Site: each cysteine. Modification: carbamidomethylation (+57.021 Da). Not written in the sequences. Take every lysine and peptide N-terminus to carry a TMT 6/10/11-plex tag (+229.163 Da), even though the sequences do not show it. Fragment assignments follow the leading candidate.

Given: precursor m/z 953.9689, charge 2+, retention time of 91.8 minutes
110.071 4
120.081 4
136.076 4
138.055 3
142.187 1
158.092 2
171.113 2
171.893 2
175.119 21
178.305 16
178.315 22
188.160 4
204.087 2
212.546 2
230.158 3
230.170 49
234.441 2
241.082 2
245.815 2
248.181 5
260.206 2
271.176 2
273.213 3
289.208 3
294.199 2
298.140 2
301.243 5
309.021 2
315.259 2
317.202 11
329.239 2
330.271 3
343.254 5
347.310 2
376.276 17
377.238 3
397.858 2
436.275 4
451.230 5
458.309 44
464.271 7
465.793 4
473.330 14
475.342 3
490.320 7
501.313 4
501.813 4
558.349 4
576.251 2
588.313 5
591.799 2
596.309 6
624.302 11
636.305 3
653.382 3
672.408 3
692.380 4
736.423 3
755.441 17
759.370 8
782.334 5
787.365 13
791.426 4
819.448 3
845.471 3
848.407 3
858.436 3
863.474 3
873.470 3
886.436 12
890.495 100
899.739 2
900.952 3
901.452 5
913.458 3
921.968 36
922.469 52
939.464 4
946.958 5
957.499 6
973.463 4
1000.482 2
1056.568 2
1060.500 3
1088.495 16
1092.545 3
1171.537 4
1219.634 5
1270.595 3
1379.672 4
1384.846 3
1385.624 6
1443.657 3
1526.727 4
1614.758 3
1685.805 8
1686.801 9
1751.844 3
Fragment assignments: 120.081 -> imm. F, 136.076 -> imm. Y, 158.092 -> y1-NH3, 175.119 -> y1, 230.170 -> cleaved tag, 271.176 -> y2-NH3, 289.208 -> a1, 317.202 -> b1, 436.275 -> a2, 458.309 -> y4, 464.271 -> b2, 596.309 -> a3, 624.302 -> b3, 672.408 -> y6, 755.441 -> y7-CH4SO, 759.370 -> a4, 787.365 -> b4, 819.448 -> y7, 858.436 -> a5, 886.436 -> b5, 921.968 -> parent-CH4SO²⁺, 922.469 -> parent-CH4SO²⁺ 13C, 957.499 -> y9-CH4SO, 973.463 -> b6, 1056.568 -> y10-CH4SO, 1060.500 -> a7, 1088.495 -> b7, 1171.537 -> b8-CH4SO, 1219.634 -> y11-CH4SO, 1270.595 -> b9-CH4SO, 1379.672 -> y12-CH4SO, 1385.624 -> b10-CH4SO, 1443.657 -> y12, 1526.727 -> y13-CH4SO
Likeliest peptide: SFCYVSDM[Oxidation]VDGLIR (prob. 0.99)
Modifications: oxidation on M8
Molecular formula: C80[13C]4H132N19[15N]O26S2
Monoisotopic mass: 1905.9168 Da
Precursor error: +3.4 ppm
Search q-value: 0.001
From protein: UDP-glucuronic acid decarboxylase 3 (UXS3, Q9FIE8)
Taxon: Arabidopsis thaliana
Precursor neutral mass: 1905.923 Da

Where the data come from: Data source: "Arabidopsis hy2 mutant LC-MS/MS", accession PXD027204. The sample originates from Arabidopsis thaliana. The proteins were cleaved with trypsin. Precursors were fragmented using HCD; instrument: Orbitrap Fusion Lumos.